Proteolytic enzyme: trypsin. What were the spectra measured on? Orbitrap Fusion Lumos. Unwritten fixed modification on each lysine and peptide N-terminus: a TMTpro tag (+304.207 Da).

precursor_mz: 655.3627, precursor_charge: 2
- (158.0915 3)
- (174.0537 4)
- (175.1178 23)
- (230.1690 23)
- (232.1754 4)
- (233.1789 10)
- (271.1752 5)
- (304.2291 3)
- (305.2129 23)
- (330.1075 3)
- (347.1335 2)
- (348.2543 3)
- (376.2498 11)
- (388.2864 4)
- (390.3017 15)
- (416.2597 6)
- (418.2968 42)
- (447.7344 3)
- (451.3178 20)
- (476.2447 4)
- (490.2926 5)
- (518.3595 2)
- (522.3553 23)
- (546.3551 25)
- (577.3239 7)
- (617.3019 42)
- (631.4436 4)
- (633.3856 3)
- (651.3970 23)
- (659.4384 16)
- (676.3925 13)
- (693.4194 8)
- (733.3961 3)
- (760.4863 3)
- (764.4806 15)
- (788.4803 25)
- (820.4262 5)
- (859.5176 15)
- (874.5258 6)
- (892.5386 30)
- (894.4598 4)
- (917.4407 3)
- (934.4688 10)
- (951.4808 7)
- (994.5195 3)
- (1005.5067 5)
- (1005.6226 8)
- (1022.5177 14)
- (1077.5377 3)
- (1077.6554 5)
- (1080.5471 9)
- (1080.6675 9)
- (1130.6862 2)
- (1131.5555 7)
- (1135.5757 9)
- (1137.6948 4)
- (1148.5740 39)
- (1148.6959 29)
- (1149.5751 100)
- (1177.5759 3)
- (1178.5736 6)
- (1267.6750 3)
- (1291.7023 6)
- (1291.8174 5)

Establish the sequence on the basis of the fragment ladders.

Neutral mass 1308.711 Da (precursor m/z 655.3627, 2+).

From a start of water plus a proton (19.018), the y ions read from the C-terminal end:
y1 175.1178: +156.1000 = R
y? 416.2597: +241.1419 = tentatively L/I + Q, order unknown
y? 733.3961: +317.1364 = tentatively M + W, order unknown
y? 820.4262: +87.0301 = S
y? 934.4688: +114.0426 = N
Between the last y ion and the whole peptide (MH+): 375.25 = A with the terminal +304.21

b ions read from the N-terminal end; the starting point is a proton (1.007):
b1 376.2498: +375.2425 = A with the terminal +304.21
b2 490.2926: +114.0428 = N
b3 577.3239: +87.0313 = S
b4 676.3925: +99.0686 = V
b? 894.4598: +218.0673 = tentatively A + M(+15.99), or M + S, order unknown
b? 951.4808: +57.0210 = G
b? 1022.5177: +71.0369 = A
Last b ion to whole peptide (MH+, less water): 269.19 = tentatively L/I + R, order unknown

Between the cleavages of b 1022.5177 and y 175.1178, by the precursor mass: 113.09 = L/I

Putting the steps together: ANSV<218.0673>GALR. This is not a full sequence. L = Leu or Ile.

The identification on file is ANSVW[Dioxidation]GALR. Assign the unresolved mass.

W[Dioxidation] weighs 218.069, for the gap of 218.0673.
Its calculated mass is 1308.711 Da, and the precursor gives 1308.711.

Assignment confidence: 90%
Peak identities: {"y1": 175.1178, "y4": 416.2597, "y6": 733.3961, "y7": 820.4262, "y8": 934.4688, "b1": 376.2498, "b2": 490.2926, "b3": 577.3239, "b4": 676.3925, "b5": 894.4598, "b6": 951.4808, "b7": 1022.5177, "y1-NH3": 158.0915, "y2-NH3": 271.1752, "y5-NH3": 617.3019, "y8-NH3": 917.4407, "a1": 348.2543, "a7": 994.5195, "internal-W[Dioxidation]GA": 347.1335, "intact tag": 305.2129}